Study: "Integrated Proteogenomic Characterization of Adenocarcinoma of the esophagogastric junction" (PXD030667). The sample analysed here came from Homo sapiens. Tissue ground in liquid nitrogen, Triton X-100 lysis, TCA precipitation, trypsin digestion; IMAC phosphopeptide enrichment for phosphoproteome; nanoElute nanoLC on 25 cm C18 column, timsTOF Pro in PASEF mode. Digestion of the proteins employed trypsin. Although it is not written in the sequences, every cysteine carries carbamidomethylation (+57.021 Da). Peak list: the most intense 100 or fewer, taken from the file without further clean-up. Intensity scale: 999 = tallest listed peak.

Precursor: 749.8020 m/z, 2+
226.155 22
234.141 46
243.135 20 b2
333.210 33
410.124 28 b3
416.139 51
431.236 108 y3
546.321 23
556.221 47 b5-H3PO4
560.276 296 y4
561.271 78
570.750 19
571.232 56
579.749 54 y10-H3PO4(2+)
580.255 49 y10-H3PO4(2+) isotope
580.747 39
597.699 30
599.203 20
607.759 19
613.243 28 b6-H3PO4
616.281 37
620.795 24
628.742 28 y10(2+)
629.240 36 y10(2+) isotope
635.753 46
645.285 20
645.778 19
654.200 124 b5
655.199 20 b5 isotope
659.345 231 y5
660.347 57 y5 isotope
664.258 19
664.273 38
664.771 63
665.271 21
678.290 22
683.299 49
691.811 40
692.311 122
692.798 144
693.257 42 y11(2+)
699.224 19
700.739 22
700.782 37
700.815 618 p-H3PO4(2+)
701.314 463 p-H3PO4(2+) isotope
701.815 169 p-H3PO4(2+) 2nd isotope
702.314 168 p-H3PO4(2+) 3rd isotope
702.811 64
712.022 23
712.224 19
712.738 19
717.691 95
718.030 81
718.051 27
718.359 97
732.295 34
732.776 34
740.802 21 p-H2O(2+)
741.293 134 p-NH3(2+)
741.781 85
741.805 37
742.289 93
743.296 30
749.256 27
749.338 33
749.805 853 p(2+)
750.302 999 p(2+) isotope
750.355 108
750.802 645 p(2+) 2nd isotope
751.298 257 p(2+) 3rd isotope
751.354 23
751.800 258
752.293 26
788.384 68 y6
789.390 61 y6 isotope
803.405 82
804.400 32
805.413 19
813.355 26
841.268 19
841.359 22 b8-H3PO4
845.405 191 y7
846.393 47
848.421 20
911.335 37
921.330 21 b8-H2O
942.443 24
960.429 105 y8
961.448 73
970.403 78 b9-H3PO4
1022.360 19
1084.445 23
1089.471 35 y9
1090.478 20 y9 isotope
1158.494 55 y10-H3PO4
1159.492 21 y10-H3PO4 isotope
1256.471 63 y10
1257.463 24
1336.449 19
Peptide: LES[Phospho]EDGEVEQQR (99%)
Molecular formula: C56H92N17O29P
Bonds covered: 9 of 11
Protein match: Polycomb protein SUZ12 (SUZ12, Q15022)
Protein positions: 544-555
Order not fixed by the main ion series: Q10-R12